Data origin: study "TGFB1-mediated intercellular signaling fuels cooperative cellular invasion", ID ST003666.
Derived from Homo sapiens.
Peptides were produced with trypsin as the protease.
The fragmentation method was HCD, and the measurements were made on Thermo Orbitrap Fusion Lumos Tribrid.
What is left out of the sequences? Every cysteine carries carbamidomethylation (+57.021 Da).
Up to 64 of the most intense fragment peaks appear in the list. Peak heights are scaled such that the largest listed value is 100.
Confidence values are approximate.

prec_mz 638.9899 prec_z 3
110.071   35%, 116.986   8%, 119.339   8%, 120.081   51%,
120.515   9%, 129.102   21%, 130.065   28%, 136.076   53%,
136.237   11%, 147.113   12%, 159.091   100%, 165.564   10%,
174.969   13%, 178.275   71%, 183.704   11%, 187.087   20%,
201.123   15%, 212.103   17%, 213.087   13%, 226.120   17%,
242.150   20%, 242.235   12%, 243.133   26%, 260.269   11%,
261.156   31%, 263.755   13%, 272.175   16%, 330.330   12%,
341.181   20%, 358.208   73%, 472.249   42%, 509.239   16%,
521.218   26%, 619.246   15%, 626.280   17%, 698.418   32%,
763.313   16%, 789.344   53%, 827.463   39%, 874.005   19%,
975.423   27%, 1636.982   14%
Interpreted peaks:
y1 +K 147.113
y2 +N 261.156
y3 +P 358.208
y4 +N 472.249
y6 +IL 698.418
y7 +E 827.463
b2 +IQ 242.150
b6 626.280
b7 +Y 789.344
b8 +W 975.423
y1-H2O 129.102
y3-NH3 341.181
int(NP) 212.103
int(DP) 213.087
int(IE) 243.133
immonium Y 136.076
immonium W 159.091
Candidates, best first: {"IQDPDGYWIEILNPNK": "99%"}
Calculated monoisotopic mass: 1913.9523 Da
Precursor error: -2.3 ppm
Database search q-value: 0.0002
Observed mass: 1913.948 Da